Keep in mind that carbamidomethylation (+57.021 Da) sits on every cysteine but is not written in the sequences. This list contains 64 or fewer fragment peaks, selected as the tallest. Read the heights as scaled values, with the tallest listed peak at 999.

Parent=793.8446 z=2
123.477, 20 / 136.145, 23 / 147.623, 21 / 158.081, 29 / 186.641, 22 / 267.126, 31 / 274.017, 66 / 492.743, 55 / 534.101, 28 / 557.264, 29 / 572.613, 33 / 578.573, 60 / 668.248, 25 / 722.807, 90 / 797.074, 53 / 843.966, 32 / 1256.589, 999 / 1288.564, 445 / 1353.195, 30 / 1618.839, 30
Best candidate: ADGSPSNMALM[Oxidation]DFSK
Estimated probability: 0.30
Not ruled out: ADGSPSNM[Oxidation]ALMDFSK (confidence 0.30)
What each peak is for the first candidate:
y11	1256.589

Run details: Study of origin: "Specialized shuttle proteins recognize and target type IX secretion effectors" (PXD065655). The origin of the sample is Flavobacterium johnsoniae. Experimental condition: strain: CJ1827 (streptomycin-resistant derivative of ATCC 17061); material: cell lysate; medium: Casitone Yeast Extract (CYE); extract: anti-GFP co-immunoprecipitation after DSSO cross-linking. enzyme=trypsin. Source instrument: Q Exactive Plus. These are deconvoluted peaks, so an ion of higher charge, the precursor included, can appear at its 1+ m/z.